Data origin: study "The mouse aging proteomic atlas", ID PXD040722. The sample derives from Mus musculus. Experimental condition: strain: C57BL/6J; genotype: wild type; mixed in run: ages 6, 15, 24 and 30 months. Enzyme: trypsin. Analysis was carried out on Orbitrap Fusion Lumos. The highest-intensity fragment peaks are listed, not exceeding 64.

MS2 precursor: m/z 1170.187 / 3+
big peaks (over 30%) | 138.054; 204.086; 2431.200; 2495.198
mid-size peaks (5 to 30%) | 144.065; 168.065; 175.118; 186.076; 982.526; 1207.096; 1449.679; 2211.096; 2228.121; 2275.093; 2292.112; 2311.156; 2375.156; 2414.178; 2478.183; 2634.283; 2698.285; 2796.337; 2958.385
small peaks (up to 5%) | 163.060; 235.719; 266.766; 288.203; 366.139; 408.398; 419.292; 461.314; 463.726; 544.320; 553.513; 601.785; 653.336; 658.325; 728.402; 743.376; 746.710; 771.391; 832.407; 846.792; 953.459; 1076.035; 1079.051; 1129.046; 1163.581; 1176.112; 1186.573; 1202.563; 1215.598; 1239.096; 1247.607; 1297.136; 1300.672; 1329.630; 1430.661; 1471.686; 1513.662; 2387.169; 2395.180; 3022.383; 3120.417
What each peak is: 175.118: y1; 288.203: y2; 544.320: y4; 461.314: b1; 982.526: b6; 1202.563: b8; 601.785: b8(2+); 658.325: b9(2+); 728.402: y6-64; 138.054: HexNAc fragment oxonium; 144.065: HexNAc fragment oxonium; 168.065: HexNAc-2H2O oxonium; 186.076: HexNAc-H2O oxonium; 204.086: HexNAc oxonium; 366.139: HexHexNAc oxonium; 832.407: Y1(3+); 1430.661: Y3(2+); 2292.112: Y0; 2495.198: Y1; 2698.285: Y2; 3022.383: Y4
Proposed peptide: [+304.2071]-RGTFTDC[+45.9877]ALAN[+1216.4229]M[+15.9949]TQQIR
How sure: 0.90
Protein match: Collagen alpha-2(VI) chain (Col6a2, Q02788); Location: 145-161